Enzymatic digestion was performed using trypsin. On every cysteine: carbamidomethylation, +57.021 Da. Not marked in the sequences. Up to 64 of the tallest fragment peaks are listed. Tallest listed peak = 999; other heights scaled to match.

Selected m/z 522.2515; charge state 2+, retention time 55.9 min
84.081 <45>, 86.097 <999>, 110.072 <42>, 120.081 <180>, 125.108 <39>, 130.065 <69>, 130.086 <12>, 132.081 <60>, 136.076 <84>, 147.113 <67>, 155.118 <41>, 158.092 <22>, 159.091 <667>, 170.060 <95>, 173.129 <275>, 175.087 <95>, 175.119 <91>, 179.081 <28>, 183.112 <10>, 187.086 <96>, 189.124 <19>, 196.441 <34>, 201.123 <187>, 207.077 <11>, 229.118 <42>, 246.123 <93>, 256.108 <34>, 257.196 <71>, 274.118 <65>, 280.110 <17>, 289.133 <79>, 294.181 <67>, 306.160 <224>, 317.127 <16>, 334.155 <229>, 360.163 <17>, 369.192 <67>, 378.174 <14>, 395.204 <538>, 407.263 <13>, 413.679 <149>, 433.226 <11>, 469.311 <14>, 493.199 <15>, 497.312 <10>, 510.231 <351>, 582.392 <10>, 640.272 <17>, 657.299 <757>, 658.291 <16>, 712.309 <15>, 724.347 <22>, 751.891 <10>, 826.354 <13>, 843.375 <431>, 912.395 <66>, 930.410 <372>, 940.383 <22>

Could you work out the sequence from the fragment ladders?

Precursor m/z = 522.2515, charge = 2+, neutral mass = 1042.488 Da.

y ladder (C-terminus first), start = water + proton (19.018):
y1 175.119: +156.101 = R
y3 395.204: +220.085 = a gap that could be G + Y
y4 510.231: +115.027 = D
y5 657.299: +147.068 = F
y6 843.375: +186.076 = W
y7 930.410: +87.035 = S
From the final y ion to the full peptide (MH+): 113.09 = L/I

Together the steps give LSWFD<gap 220.085>R, with each open stretch written as its mass. Mass does not tell L from I, so L stands for either.

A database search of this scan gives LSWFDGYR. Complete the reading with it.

GY accounts for the 220.085 gap (calc. 220.085).
Total: 1042.487 Da calculated, 1042.488 Da from the precursor.

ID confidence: 0.99
Fragment annotation: {"175.119": "y1 +R", "395.204": "y3 +GY", "510.231": "y4 +D", "657.299": "y5 +F", "843.375": "y6 +W", "930.410": "y7 +S", "201.123": "b2 +LS", "158.092": "y1-NH3", "378.174": "y3-NH3", "493.199": "y4-NH3", "640.272": "y5-NH3", "826.354": "y6-NH3", "413.679": "y6-NH3++", "912.395": "y7-H2O", "183.112": "b2-H2O", "369.192": "b3-H2O", "173.129": "a2", "246.123": "internal-SW-CO", "256.108": "internal-SW-H2O", "274.118": "internal-SW", "306.160": "internal-WF-CO", "334.155": "internal-WF", "86.097": "L/I immonium", "120.081": "F immonium", "136.076": "Y immonium", "159.091": "W immonium"}